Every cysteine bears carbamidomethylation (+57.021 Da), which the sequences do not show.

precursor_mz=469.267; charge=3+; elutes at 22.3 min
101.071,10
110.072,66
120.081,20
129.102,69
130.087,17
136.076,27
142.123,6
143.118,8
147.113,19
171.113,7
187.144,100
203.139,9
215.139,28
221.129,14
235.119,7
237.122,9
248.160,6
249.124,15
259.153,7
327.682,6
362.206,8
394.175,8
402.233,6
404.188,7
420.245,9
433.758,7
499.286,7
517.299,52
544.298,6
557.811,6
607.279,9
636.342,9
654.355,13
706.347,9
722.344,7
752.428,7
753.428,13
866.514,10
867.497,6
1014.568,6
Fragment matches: 110.072 is immonium H, 120.081 is immonium F, 129.102 is y1-H2O, 130.087 is y1-NH3, 136.076 is immonium Y, 147.113 is y1, 221.129 is internal TF-CO, 235.119 is internal HP, 248.160 is y2, 249.124 is internal TF, 259.153 is y5^2, 327.682 is y6^2, 362.206 is internal TFL, 402.233 is y4-H2O, 420.245 is y4, 433.758 is y8^2, 499.286 is y5-H2O, 517.299 is y5, 544.298 is b9^2, 557.811 is y10^2, 636.342 is b5-NH3, 654.355 is y6, 752.428 is b6, 753.428 is y7, 866.514 is y8
Leading candidate: KYTFLVHPTATK 99%
PTMs: none
Formula: C67H104N16O17
Theoretical neutral mass: 1404.7765 Da
Backbone bonds with an ion: 9 of 11
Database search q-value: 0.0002
Precursor neutral mass: 1404.779 Da

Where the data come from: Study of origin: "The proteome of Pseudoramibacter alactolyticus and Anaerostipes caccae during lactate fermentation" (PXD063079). Species listed for the study: Anaerostipes caccae and Pseudoramibacter alactolyticus. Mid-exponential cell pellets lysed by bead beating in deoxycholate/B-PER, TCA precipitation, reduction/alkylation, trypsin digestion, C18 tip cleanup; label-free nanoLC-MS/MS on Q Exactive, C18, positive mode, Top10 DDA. The sample: material: cells; time: mid-exponential phase. Enzyme: trypsin. Fragment spectra were generated by HCD and measured on Q Exactive.